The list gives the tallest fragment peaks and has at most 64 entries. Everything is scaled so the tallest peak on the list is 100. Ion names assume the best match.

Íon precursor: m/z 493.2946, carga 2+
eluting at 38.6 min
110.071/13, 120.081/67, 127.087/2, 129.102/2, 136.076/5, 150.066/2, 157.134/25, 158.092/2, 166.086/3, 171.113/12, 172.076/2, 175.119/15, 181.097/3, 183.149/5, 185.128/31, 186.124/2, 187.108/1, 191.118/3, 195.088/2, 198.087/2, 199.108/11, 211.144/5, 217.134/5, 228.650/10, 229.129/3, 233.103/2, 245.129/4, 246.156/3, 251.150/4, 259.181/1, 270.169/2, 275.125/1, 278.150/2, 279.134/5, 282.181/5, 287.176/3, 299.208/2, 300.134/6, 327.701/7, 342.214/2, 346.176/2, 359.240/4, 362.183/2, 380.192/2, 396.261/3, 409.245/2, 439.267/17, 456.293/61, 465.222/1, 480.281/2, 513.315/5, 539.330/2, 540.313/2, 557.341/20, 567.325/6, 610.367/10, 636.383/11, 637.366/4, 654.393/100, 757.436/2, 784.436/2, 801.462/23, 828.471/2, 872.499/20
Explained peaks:
  120.08 imm(F)
  157.13 a2
  158.09 y1-NH3
  171.11 internal PT-CO
  175.12 y1
  181.10 internal PT-H2O
  183.15 internal PL-CO
  185.13 b2
  199.11 internal PT
  211.14 internal PL
  217.13 internal FP-CO
  228.65 y4++
  229.13 y2-NH3
  245.13 internal FP
  246.16 y2
  270.17 y5-H2O++
  282.18 internal PLA
  327.70 y6++
  342.21 y3-NH3
  346.18 internal FPT
  359.24 y3
  409.25 internal PTPL
  439.27 y4-NH3
  456.29 y4
  480.28 internal PTPLA
  539.33 y5-H2O
  540.31 y5-NH3
  557.34 y5
  636.38 y6-H2O
  637.37 y6-NH3
  654.39 y6
  784.44 y7-NH3
  801.46 y7
  872.50 y8
Rank 1: IAFPTPLAR
Confidence: 99%
Alternatives: nothing close
Calculated monoisotopic mass: 984.5757 Da | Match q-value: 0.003 | Protein: Basement membrane-specific heparan sulfate proteoglycan core protein (O3P69_003490, A0AAW0UMJ9) | Protein's organism: Scylla paramamosain | Observed mass: 984.575 Da | Stretches of unproven order: none

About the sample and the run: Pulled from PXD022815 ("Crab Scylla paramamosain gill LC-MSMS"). This sample is of Scylla paramamosain origin. Digestion enzyme: trypsin. MS instrument: Orbitrap Fusion Lumos | fragmentation: HCD.